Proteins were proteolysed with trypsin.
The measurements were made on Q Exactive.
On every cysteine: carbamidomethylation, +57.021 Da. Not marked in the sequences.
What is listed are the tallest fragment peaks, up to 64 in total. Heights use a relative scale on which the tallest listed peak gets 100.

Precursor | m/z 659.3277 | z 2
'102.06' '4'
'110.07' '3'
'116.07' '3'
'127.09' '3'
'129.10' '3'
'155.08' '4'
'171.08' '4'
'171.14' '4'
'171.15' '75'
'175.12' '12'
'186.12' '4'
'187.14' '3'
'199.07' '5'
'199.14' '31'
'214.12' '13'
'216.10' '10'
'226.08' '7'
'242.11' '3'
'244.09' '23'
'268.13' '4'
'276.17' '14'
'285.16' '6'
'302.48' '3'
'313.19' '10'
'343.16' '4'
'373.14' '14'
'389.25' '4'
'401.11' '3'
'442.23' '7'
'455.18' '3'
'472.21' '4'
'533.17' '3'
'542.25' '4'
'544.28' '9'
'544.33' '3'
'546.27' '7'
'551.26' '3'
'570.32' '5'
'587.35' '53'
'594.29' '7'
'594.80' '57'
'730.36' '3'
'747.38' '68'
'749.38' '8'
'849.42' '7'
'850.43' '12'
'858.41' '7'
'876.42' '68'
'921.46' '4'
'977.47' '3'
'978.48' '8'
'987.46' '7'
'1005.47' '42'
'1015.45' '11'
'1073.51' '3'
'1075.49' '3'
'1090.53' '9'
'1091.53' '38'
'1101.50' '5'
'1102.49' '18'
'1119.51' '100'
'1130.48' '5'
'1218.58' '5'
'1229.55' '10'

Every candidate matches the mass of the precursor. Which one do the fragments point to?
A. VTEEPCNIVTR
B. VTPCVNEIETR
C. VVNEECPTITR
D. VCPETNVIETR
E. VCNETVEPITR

C.

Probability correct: 99%
Fragment ions: immonium E 102.06; a(2) 171.15; y(1) 175.12; internal VN-CO 186.12; b(2) 199.14; internal VN 214.12; internal NE-CO 216.10; internal NE-H2O 226.08; internal NE 244.09; y(2) 276.17; b(3) 313.19; internal VNE 343.16; internal NEE 373.14; y(3) 389.25; b(4) 442.23; internal VNEE 472.21; internal NEEC 533.17; y(9)-H2O²⁺ 551.26; y(5)-NH3 570.32; y(5) 587.35; y(6)-NH3 730.36; y(6) 747.38; y(7)-H2O 858.41; y(7) 876.42; y(8)-H2O 987.46; y(8) 1005.47; y(9)-H2O 1101.50; y(9)-NH3 1102.49; y(9) 1119.51; y(10) 1218.58